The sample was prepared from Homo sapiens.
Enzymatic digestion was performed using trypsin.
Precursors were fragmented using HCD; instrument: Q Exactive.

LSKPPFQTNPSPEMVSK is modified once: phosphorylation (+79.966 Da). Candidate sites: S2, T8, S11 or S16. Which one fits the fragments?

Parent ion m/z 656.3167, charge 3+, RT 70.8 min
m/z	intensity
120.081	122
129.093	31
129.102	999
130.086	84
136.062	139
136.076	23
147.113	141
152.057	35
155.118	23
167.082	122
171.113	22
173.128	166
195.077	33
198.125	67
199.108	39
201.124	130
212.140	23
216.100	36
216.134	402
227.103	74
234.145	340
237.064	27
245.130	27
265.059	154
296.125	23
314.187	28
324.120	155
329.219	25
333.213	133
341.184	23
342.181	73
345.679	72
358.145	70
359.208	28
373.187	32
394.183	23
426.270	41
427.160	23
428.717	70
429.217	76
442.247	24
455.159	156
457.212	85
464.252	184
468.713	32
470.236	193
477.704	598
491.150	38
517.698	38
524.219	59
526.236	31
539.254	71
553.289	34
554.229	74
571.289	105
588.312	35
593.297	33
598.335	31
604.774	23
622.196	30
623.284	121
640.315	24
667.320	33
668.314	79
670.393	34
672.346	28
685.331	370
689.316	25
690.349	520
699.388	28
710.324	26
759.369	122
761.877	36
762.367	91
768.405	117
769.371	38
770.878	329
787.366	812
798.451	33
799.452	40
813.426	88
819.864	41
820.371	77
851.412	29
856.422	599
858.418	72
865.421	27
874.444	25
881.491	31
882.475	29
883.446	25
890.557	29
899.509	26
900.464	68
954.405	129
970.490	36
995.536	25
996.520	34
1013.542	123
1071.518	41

The ions y8++ at 477.704, y8+ at 954.405 and b9+ at 1013.542 fit S11 and not T8. The fragment evidence, y2+ at 234.145, y4+ at 464.252 and y6+ at 690.349, agrees with S11 but not with S16. Evidence: b2+ at 201.124, y8++ at 477.704 and y8+ at 954.405. Fits S11. Does not fit S2. Answer: S11 (LSKPPFQTNPS(ph)PEMVSK).

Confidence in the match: 0.99
Marked peaks:
- y1+, 147.113
- y2+, 234.145
- y3+, 333.213
- y4+, 464.252
- y5+, 593.297
- y6+, 690.349
- y6++, 345.679
- y8+, 954.405
- y8++, 477.704
- y14++, 819.864
- b2+, 201.124
- b3+, 329.219
- b4+, 426.270
- b6+, 670.393
- b7+, 798.451
- b9+, 1013.542
- y1-H2O+, 129.102
- y1-NH3+, 130.086
- y2-H2O+, 216.134
- y6-H2O+, 672.346
- y7-H3PO4+, 759.369
- y8-H3PO4+, 856.422
- y8-H3PO4++, 428.717
- y10-H3PO4+, 1071.518
- y14-H3PO4++, 770.878
- b8-H2O+, 881.491
- b8-NH3+, 882.475
- b9-H2O+, 995.536
- b9-NH3+, 996.520
- a2+, 173.128
- internal-PE-CO, 199.108
- internal-TN, 216.100
- internal-PE, 227.103
- internal-PS(ph)-CO, 237.064
- internal-PF, 245.130
- internal-PS(ph), 265.059
- internal-PPF, 342.181
- internal-PEM, 358.145
- internal-PFQ, 373.187
- internal-PEMV, 457.212
- internal-PPFQ, 470.236
- internal-PPFQT, 571.289
- internal-PS(ph)PEM, 622.196
- internal-PPFQTN, 685.331
- immonium F, 120.081
- y8-H3PO4++ isotope, 429.217
- y14++ isotope, 820.371